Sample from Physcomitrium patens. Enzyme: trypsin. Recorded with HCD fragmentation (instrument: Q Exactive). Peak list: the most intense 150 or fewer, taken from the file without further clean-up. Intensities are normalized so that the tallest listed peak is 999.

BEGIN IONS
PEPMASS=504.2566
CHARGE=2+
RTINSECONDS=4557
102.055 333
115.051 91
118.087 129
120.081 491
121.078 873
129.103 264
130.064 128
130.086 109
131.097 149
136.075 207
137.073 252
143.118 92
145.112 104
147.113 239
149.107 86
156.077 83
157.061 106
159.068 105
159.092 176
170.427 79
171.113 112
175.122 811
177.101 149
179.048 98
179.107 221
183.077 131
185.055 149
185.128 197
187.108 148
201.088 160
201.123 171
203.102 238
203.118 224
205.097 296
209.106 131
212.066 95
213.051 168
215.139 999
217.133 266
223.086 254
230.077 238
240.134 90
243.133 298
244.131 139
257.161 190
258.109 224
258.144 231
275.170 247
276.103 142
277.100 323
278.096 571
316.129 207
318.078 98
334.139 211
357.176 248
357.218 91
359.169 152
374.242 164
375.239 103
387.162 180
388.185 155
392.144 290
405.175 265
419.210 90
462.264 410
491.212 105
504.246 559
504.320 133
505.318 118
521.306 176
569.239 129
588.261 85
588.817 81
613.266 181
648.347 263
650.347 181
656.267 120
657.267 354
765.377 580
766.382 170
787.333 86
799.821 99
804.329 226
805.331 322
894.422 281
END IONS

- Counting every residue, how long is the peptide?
  The peptide has 8 residues.

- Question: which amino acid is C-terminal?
  Lysine, symbol K.

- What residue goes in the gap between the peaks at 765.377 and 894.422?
  The gap equals 129.045 and corresponds to glutamate (E), which has a residue mass of 129.043.

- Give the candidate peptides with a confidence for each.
  1. LEDEFVQK [99%]

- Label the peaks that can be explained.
  102.055 (imm E), 120.081 (imm F), 129.103 (y1-H2O), 130.086 (y1-NH3), 147.113 (y1), 215.139 (a2), 243.133 (b2), 257.161 (y2-H2O), 258.144 (y2-NH3), 275.170 (y2), 357.218 (y3-NH3), 374.242 (y3), 392.144 (internal DEF), 491.212 (internal DEFV), 504.246 (internal EFVQ), 521.306 (y4), 650.347 (y5), 765.377 (y6), 766.382 (y6+i), 894.422 (y7)

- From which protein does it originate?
  MI domain-containing protein (LOC112291810, A0A2K1JIH5), residues 805 to 812 (shared; other genes: 1).

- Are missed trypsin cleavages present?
  Zero missed sites.